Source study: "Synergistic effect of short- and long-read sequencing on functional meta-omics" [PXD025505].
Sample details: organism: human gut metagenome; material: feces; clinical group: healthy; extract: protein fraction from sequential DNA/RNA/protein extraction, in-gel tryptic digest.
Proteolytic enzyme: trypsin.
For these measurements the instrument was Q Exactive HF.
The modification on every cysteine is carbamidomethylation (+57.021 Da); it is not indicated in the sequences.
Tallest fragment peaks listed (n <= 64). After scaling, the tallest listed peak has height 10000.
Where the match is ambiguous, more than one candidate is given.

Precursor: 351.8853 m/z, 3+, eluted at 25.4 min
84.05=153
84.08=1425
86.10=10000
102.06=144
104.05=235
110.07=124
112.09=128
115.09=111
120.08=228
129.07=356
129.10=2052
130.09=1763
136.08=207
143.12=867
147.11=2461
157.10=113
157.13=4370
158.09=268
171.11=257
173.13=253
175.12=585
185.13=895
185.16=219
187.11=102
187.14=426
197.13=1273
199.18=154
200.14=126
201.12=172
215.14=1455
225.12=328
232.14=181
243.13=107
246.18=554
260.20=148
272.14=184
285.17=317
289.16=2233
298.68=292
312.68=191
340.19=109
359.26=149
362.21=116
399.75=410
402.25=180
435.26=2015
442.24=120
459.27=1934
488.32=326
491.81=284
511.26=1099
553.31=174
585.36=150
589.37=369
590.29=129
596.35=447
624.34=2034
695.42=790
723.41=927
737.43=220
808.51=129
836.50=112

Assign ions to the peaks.
147.11 (y1 +K), 246.18 (y2 +V), 359.26 (y3 +L), 585.36 (y5 +PE), 399.75 (y7 2+ +GR), 435.26 (y8 2+ +A), 491.81 (y9 2+ +L), 185.13 (b2 +AL), 129.10 (y1-H2O), 130.09 (y1-NH3), 157.13 (a2), 129.07 (int. AG), 215.14 (int. EL-CO), 225.12 (int. EL-H2O), 243.13 (int. EL), 285.17 (int. AGR), 340.19 (int. PEL), 84.05 (Imm-E-H2O), 84.08 (Imm-K-NH3), 86.10 (Imm-L/I), 102.06 (Imm-E), 112.09 (Imm-R-NH3)

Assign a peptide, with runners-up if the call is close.
ALAGRPELVK (prob. 99%)

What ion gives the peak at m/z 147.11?
What appears at m/z 147.11 is y1, namely the last residue (K), charge 1+.